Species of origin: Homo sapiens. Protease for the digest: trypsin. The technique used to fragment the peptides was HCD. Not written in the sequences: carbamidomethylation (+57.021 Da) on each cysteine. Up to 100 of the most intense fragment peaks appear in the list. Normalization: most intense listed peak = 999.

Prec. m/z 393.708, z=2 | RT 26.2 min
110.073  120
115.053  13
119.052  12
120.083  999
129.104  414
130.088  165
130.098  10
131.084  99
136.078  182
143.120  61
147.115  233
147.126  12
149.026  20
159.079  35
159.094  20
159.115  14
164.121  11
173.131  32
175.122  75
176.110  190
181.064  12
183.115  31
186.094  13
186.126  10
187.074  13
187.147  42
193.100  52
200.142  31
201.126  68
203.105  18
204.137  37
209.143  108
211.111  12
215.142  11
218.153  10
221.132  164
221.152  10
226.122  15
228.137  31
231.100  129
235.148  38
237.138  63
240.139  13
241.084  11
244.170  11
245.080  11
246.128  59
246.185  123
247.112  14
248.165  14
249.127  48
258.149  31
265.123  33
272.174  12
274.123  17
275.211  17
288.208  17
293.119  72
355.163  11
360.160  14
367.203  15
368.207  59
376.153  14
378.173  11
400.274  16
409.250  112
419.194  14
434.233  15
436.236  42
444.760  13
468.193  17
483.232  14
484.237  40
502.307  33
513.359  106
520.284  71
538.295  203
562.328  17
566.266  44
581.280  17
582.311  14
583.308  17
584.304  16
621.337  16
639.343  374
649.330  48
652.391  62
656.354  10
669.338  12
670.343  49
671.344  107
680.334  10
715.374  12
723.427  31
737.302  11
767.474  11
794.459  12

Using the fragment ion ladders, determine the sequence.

The 2+ precursor ion, m/z 393.708, has neutral mass 785.401 Da.

Beginning at water plus a proton (19.018), read the y ions from the C-terminus:
y1 147.115: +128.097 = K
y2 246.185: +99.070 = V
y3 409.250: +163.065 = Y
y4 538.295: +129.045 = E
y5 639.343: +101.048 = T
Remainder from the last y ion to MH+: 147.07 = F

Take a proton (1.007) as the start and read the b series from the N-terminus:
b2 249.127: +248.120 = possibly F + T (order not shown)
b3 378.173: +129.046 = E
MH+ less water exceeds the last b ion by 390.23, corresponding to a gap, not read here

FTEYVK, calculated mass 785.396 Da, is the peptide that was matched.

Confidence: 98%
Fragment matches: {"F immonium": 120.083, "y1-H2O": 129.104, "y1-NH3": 130.088, "Y immonium": 136.078, "y1": 147.115, "internal TE-CO": 203.105, "a2": 221.132, "internal TE": 231.100, "y2": 246.185, "b2": 249.127, "internal EY-CO": 265.123, "internal EY": 293.119, "b3-H2O": 360.160, "b3": 378.173, "y3": 409.250, "y4-H2O": 520.284, "y4": 538.295, "y5-H2O": 621.337, "y5": 639.343}